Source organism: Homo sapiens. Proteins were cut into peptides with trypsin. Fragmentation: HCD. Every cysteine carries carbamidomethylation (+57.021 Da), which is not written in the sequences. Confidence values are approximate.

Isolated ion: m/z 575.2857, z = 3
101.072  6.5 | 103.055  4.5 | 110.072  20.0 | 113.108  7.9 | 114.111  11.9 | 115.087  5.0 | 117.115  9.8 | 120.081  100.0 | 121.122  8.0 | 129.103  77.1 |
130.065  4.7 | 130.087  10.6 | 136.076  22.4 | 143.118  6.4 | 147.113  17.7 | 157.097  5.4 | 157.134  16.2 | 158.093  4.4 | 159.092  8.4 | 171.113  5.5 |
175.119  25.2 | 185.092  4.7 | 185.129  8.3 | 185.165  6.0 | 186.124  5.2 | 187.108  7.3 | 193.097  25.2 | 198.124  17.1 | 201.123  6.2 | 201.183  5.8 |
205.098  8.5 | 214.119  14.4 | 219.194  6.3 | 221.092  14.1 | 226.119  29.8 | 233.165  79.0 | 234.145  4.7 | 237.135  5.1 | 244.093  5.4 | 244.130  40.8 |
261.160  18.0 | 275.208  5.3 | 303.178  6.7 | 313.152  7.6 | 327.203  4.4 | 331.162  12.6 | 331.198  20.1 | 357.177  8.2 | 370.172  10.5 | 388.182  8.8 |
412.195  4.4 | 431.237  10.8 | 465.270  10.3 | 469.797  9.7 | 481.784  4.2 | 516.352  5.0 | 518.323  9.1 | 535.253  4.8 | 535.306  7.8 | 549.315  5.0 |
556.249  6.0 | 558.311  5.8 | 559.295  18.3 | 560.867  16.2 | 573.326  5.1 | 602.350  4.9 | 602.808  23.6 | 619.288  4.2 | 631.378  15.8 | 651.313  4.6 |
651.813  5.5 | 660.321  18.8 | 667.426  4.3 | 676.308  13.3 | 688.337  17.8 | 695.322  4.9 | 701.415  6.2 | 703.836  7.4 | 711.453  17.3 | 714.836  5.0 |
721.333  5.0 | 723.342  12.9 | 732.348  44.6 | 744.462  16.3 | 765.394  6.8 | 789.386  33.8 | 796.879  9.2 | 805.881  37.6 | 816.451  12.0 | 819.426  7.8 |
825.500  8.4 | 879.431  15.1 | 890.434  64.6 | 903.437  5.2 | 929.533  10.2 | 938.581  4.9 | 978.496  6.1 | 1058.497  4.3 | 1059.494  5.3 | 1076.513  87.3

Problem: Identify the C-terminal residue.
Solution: R = arginine.

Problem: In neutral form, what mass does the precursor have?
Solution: 1722.835 Da, the result of (m/z minus 1.00728) times 3.

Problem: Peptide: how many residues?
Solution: Residues: 14.

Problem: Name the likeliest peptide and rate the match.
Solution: IFGSN(+0.98)KWTTEQQQR
Conf.: very strong, 99%

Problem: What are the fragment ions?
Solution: 175.119 [y1]; 303.178 [y2]; 431.237 [y3]; 559.295 [y4]; 688.337 [y5]; 789.386 [y6]; 890.434 [y7]; 1076.513 [y8]; 602.808 [y9^2]; 660.321 [y10^2]; 703.836 [y11^2]; 732.348 [y12^2]; 805.881 [y13^2]; 261.160 [b2]; 158.093 [y1-NH3]; 1058.497 [y8-H2O]; 1059.494 [y8-NH3]; 651.313 [y10-H2O^2]; 651.813 [y10-NH3^2]; 695.322 [y11-NH3^2]; 723.342 [y12-H2O^2]; 796.879 [y13-H2O^2]; 233.165 [a2]; 205.098 [internal FG]; 244.130 [internal N(+0.98)K]; 313.152 [internal SN(+0.98)K-H2O]; 331.162 [internal SN(+0.98)K]; 388.182 [internal GSN(+0.98)K]; 101.072 [imm(Q)]; 120.081 [imm(F)]; 159.092 [imm(W)]